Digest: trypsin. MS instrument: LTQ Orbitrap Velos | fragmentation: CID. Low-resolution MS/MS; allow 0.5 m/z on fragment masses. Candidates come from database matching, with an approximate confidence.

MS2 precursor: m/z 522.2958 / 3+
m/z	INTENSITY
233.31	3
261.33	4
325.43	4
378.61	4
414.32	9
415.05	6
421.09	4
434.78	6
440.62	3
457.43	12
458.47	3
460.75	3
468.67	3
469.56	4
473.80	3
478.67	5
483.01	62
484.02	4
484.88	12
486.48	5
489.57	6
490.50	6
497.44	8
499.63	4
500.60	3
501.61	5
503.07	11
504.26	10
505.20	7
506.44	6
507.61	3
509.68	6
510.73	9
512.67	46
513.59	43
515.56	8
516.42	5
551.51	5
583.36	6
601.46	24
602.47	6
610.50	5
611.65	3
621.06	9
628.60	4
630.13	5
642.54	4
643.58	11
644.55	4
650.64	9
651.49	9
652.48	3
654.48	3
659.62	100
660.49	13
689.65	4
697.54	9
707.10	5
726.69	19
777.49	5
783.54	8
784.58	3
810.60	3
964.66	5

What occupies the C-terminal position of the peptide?
Residue: lysine (K).

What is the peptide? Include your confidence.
{"IK(+6.02)SEHPGLSIGDTAK(+6.02)": 0.99}

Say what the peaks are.
325.43: y3, 497.44: y5, 610.50: y6, 697.54: y7, 810.60: y8, 964.66: y10, 483.01: y10^2, 551.51: y11^2, 659.62: y13^2, 726.69: y14^2, 484.88: y14^3, 601.46: b5, 621.06: b12^2, 707.10: b14^2, 650.64: y13-18^2, 602.47: b5 isotope

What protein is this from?
High mobility group protein B2 (HMGB2, P26583), residues 113 to 127.

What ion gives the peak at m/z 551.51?
mz=551.51; ion=y11^2; description=the last 11 residues (HPGLSIGDTAK), charge 2+

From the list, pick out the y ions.
y3, y5, y6, y7, y8, y10, y11, y13 and y14.

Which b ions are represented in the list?
b5, b12 and b14.